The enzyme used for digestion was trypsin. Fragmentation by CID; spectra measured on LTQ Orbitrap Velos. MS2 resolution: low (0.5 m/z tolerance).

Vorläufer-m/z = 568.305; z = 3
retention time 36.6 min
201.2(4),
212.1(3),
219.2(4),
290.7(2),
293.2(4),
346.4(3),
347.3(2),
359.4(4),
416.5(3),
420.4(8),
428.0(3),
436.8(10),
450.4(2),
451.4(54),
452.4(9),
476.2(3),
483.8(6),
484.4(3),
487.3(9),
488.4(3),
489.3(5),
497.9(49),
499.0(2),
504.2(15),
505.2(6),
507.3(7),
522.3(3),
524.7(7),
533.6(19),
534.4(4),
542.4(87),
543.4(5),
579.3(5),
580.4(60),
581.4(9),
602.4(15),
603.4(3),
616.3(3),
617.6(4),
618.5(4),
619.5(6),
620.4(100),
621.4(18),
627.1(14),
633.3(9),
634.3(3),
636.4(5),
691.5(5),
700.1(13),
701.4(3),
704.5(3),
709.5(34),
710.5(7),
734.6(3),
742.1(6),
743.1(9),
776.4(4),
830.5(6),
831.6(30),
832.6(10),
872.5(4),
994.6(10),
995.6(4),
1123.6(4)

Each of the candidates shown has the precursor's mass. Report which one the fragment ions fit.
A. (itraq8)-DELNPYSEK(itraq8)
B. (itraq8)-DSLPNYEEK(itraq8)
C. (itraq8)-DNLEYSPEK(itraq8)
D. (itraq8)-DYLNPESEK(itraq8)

B fits best. b and y ions with a match: 7 for A, 13 for B, 7 for C and 6 for D.

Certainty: secure
Marked peaks: y1 (451.4) | y2 (580.4) | y2++ (290.7) | y3 (709.5) | y4 (872.5) | y4++ (436.8) | y6++ (542.4) | b1 (420.4) | b2 (507.3) | b3 (620.4) | b4++ (359.4) | b5 (831.6) | b5++ (416.5) | b6 (994.6) | b6++ (497.9) | b7 (1123.6) | b8++ (627.1) | y3-H2O (691.5) | y8-H2O++ (633.3) | b3-H2O (602.4) | y1 iso1 (452.4) | y2 iso1 (581.4) | b3-H2O iso1 (603.4) | b3 iso1 (621.4) | y3 iso1 (710.5) | b5 iso1 (832.6) | b6 iso1 (995.6)